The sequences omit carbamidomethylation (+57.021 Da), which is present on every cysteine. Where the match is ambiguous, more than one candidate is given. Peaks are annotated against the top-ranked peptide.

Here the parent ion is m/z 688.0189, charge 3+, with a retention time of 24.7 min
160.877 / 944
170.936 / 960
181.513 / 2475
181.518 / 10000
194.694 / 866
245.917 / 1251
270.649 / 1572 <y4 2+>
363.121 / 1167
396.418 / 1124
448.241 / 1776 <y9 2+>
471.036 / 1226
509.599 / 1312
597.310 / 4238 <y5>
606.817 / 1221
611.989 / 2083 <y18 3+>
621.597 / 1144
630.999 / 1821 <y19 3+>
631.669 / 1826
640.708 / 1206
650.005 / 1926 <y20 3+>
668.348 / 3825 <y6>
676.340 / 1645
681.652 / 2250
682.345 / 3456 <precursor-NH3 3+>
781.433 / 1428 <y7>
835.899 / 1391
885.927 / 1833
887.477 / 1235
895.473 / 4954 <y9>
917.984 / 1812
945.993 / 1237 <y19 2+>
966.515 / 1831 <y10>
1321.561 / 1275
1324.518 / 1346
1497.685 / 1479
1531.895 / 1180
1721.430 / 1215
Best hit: NGGPTNIDKQAAGGLAGHLDR - 90%
PTMs: none | Formula: C85H140N30O30 | Matched intensity: 41% | Bond coverage: 9 of 20 | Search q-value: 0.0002 | Neutral mass: 2061.035 Da | Order not fixed by the main ion series: P4-A11, H18-R21

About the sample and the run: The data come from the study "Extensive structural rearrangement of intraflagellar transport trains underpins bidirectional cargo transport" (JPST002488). The sample comes from Chlamydomonas reinhardtii. Sample conditions: strain: CC-4422 (dhc1b-3, mt+); genotype: dhc1b-3 temperature-sensitive dynein-2 heavy chain mutant; material: cilia; treatment: 34 °C for 10 hours, in situ DSSO cross-linking; medium: Tris-acetate-phosphate (TAP); extract: DSSO cross-linked peptides, size exclusion chromatography fraction; fraction: SEC C4. The proteins had been digested by trypsin. Spectrometer: Orbitrap Eclipse.